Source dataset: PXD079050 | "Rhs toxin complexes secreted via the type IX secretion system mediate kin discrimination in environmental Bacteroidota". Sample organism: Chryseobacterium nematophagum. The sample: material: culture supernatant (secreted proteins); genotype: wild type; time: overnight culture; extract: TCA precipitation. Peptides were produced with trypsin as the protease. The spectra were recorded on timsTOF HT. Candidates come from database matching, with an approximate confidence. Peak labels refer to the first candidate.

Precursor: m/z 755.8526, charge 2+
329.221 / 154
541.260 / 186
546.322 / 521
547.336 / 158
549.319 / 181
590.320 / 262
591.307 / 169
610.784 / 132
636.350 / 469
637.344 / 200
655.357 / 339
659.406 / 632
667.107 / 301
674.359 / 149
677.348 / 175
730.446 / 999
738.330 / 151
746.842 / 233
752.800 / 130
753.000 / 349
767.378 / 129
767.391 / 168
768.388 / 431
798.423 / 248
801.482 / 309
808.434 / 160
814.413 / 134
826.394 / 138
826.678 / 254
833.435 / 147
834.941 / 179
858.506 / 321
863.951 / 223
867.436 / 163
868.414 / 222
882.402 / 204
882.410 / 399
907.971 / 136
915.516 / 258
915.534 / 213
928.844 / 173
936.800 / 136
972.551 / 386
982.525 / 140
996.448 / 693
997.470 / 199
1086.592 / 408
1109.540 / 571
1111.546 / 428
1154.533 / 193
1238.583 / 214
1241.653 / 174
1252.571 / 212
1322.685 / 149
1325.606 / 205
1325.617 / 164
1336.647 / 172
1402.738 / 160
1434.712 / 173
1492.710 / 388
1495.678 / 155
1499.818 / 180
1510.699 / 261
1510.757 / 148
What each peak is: 996.448 is y8; 1109.540 is y9; 636.350 is y5; 882.410 is y7; 1510.699 is precursor; 746.842 is precursor-H2O^2; 1238.583 is y10; 549.319 is y4; 767.391 is y6; 1325.617 is y11; 610.784 is y10-H2O^2
ID: GQSELNDMSNFIR
Chance of being right: 99%
Modifications: none; Calculated mass: 1509.6882 Da